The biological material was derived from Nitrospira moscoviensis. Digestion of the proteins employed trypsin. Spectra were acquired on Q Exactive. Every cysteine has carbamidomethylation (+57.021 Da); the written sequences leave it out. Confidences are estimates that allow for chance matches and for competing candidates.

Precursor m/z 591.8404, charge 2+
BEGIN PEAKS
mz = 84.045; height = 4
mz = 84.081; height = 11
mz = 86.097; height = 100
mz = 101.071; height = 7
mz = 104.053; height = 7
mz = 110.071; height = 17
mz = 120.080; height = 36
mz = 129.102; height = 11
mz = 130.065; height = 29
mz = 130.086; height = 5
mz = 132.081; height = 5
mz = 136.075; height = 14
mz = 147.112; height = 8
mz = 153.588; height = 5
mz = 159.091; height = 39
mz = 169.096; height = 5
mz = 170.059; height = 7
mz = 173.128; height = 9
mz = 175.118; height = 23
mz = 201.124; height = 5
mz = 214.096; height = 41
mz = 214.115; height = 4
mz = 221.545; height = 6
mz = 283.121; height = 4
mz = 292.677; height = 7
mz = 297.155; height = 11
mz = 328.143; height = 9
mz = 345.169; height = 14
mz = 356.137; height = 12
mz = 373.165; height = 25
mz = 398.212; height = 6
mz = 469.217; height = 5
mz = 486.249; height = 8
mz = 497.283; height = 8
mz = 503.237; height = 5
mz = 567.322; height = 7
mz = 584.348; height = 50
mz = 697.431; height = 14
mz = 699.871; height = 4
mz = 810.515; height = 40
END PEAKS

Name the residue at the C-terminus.
R (arginine).

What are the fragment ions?
84.045  imm(Q-NH3)
86.097  imm(L/I)
101.071  imm(Q)
159.091  imm(W)
169.096  int(PA)
175.118  y1
292.677  y5++
297.155  int(PAQ)
345.169  a2
373.165  b2
486.249  b3
567.322  y5-NH3
584.348  y5
697.431  y6
810.515  y7

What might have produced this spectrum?
WWLLPAQLR (0.99)

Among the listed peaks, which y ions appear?
y1, y5, y6 and y7.

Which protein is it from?
Phosphohistidine phosphatase SixA (NITMOv2_2101, A0A0K2GC44), residues 154 to 162.

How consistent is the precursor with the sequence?
Error in ppm: -4.0 (calculated m/z 591.8428).